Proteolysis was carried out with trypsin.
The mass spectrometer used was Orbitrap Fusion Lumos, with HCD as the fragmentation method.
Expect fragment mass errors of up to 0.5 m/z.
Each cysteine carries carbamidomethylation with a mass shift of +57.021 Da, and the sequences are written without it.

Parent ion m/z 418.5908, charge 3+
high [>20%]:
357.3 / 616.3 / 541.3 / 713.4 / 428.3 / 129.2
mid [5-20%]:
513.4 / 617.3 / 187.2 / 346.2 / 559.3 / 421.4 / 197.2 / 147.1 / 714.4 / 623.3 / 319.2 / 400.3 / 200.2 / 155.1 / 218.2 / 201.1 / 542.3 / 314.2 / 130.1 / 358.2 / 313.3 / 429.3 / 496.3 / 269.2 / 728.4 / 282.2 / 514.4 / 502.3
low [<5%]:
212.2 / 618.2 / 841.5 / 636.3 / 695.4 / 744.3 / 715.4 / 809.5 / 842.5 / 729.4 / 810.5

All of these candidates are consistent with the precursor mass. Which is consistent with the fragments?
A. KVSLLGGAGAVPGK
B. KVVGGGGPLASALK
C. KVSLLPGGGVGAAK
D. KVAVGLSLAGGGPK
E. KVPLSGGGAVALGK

C (KVSLLPGGGVGAAK). Matched b and y fragment ions: 8 for A, 3 for B, 13 for C, 5 for D and 3 for E.

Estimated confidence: 0.99
Labelled peaks:
357.3,y9 2+
616.3,y8
541.3,b5
713.4,y9
428.3,b4
129.2,y1-H2O
513.4,a5
617.3,y8 isotope
346.2,y4
559.3,y7
147.1,y1
714.4,y9 isotope
400.3,a4
200.2,a2 or y2-H2O
218.2,y2
542.3,b5 isotope
429.3,b4 isotope
502.3,y6
695.4,b7
809.5,b9